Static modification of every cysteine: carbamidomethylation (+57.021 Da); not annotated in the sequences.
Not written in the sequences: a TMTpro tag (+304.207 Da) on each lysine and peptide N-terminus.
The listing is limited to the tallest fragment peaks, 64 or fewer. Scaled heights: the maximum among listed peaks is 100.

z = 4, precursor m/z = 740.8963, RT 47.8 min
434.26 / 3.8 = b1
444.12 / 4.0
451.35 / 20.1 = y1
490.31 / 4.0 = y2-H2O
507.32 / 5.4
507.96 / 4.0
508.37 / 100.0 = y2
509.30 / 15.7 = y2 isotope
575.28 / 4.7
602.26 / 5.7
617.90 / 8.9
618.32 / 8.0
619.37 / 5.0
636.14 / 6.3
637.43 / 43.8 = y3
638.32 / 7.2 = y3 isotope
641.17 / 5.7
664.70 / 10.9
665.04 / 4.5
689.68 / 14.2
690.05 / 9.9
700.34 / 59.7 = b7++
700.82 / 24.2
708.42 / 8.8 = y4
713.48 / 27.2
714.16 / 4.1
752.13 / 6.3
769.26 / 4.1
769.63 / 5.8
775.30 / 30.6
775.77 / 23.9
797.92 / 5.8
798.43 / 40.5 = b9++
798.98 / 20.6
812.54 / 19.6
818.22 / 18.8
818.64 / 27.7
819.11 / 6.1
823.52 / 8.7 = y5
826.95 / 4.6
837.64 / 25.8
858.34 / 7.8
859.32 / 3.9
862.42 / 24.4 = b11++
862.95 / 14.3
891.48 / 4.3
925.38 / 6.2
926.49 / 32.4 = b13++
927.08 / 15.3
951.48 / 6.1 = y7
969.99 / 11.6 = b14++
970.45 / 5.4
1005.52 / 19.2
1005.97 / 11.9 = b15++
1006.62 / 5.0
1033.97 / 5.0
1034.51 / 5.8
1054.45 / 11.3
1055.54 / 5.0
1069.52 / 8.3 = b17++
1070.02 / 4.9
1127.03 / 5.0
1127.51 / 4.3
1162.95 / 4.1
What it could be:
1. ESTSEKEPVGAGASAGADAEGK (confidence 99%)
Chemical formula: C106[13C]21H209N27[15N]6O46
Monoisotopic mass: 2959.5556 Da
Observed mass: 2959.556 Da
Residues whose order the peaks leave open: S2-E7, P8-V9, G10-A11, G12-A13, G16-A17

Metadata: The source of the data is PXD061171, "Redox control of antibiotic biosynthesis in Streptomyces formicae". The sample is from Streptomyces formicae. Recorded for this sample: material: whole-cell biomass; medium: SFM agar; time: 5 days growth. Protease: trypsin. The measurements used Orbitrap Eclipse as the mass spectrometer and CID for fragmentation. Low-resolution MS/MS; allow 0.5 m/z on fragment masses.